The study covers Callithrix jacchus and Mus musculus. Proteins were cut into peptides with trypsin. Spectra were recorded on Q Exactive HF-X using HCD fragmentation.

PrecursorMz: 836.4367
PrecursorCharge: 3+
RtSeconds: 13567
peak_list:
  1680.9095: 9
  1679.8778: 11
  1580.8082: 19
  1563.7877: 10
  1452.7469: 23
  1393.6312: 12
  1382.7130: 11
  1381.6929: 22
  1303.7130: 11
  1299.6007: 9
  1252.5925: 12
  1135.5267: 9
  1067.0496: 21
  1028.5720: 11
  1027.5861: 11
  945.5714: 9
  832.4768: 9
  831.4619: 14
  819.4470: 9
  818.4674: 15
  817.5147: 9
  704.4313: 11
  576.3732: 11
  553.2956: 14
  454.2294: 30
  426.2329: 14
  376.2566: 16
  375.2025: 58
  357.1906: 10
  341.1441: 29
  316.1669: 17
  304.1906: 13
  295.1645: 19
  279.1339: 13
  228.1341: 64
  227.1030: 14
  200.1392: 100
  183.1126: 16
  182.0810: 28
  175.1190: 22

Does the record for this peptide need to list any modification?
Yes, the peptide bears carboxymethylation on C11.

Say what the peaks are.
376.2566 -> y3, 576.3732 -> y5, 704.4313 -> y6, 817.5147 -> y7, 945.5714 -> y8, 1452.7469 -> y12, 1580.8082 -> y13, 1679.8778 -> y14, 1067.0496 -> y18^2, 228.1341 -> b2, 375.2025 -> b3, 1563.7877 -> y13-NH3, 357.1906 -> b3-H2O, 200.1392 -> a2, 227.1030 -> internal-PE, 341.1441 -> internal-PEN, 454.2294 -> internal-PENL, 553.2956 -> internal-PENLV

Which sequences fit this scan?
  NLFPENLVQAC[+58.0055]FQQIQTVTKK [99%]